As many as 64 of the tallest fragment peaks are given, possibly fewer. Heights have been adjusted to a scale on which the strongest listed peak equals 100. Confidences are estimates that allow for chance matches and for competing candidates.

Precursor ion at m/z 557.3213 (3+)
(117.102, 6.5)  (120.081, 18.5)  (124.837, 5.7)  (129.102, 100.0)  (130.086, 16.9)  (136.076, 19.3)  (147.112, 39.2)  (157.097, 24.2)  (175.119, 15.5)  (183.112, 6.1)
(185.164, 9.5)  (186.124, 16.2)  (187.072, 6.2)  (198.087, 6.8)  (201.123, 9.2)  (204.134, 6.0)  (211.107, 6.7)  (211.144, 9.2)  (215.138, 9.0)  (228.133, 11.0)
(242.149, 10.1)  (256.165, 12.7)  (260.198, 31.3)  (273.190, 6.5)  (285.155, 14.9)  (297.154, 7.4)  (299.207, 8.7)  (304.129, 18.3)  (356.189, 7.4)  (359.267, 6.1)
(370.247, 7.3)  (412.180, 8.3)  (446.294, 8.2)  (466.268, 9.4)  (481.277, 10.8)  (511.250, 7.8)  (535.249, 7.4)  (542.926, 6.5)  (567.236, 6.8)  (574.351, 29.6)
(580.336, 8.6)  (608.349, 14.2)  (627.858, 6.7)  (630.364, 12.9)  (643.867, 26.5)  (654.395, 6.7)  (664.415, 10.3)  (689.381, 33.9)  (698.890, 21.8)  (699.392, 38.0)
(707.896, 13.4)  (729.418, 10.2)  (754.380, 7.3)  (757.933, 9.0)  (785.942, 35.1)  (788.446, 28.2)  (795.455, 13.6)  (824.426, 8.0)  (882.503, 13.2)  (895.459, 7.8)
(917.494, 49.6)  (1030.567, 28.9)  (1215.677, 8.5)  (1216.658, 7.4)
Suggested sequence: VGVQAGKIEVDGASVIK, probability 0.99
Molecular formula: C73H128N20O24
Precursor error: +0.6 ppm
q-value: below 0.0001
Measured neutral mass: 1668.942 Da
Ions assigned: y1 at 147.112, y2 at 260.198, y3 at 359.267, y4 at 446.294, y6 at 574.351, y7 at 689.381, y8 at 788.446, y9 at 917.494, y10 at 1030.567, y12 at 1215.677, y12²⁺ at 608.349, y13²⁺ at 643.867, y14²⁺ at 707.896, y16²⁺ at 785.942, b2 at 157.097, b3 at 256.165, b9 at 882.503, y1-NH3 at 130.086, y4-NH3²⁺ at 215.138, y14-H2O²⁺ at 698.890, y14-NH3²⁺ at 699.392, a2 at 129.102, int GK at 186.124, int VQ at 228.133, int GVQ at 285.155, int GKI at 299.207, int GVQA at 356.189

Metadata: This sample is of Bacillus atrophaeus ATCC 9372 origin. Sample details: strain: ATCC 9372; material: spores; extract: SDS-PAGE single band, trypsin digest. Proteins were digested with trypsin. MS/MS acquired on Q Exactive HF.